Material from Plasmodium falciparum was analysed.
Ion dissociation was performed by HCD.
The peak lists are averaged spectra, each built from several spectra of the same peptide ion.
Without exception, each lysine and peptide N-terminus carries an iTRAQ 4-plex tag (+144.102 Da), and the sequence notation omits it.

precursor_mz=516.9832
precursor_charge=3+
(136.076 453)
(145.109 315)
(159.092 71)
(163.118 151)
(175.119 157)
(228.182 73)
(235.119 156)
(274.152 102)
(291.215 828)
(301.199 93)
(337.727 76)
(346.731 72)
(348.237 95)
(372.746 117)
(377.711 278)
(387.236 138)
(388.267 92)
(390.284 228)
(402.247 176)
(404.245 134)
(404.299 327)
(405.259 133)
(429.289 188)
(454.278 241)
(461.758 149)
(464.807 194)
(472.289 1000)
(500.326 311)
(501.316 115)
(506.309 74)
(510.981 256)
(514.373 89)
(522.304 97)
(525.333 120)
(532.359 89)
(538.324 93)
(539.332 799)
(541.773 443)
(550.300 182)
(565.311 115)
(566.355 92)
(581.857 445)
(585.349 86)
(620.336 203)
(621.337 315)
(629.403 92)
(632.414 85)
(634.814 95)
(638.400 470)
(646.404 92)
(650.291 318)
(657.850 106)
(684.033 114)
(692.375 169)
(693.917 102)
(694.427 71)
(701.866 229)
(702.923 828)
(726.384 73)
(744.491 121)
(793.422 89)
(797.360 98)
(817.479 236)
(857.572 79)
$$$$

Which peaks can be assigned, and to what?
y(1) +R (175.12), y(4) +PLS (472.29), y(5) +K (744.49), y(5)++ (372.75), y(6) +L (857.57), y(6)++ (429.29), y(7)++ +A (464.81), y(8)++ +A (500.33), y(9)++ +Y (581.86), y(10)++ +L (638.40), b(1) +E (274.15), b(2) +L (387.24), b(3) +Y (550.30), b(4) +A (621.34), b(5) +A (692.38), b(7)++ +LK (539.33), y(4)-H2O (454.28), a(3) (522.30), prec-H2O+++ (510.98), immonium Y (136.08), intact tag (145.11)

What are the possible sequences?
1. ELYAALKPLSR	0.99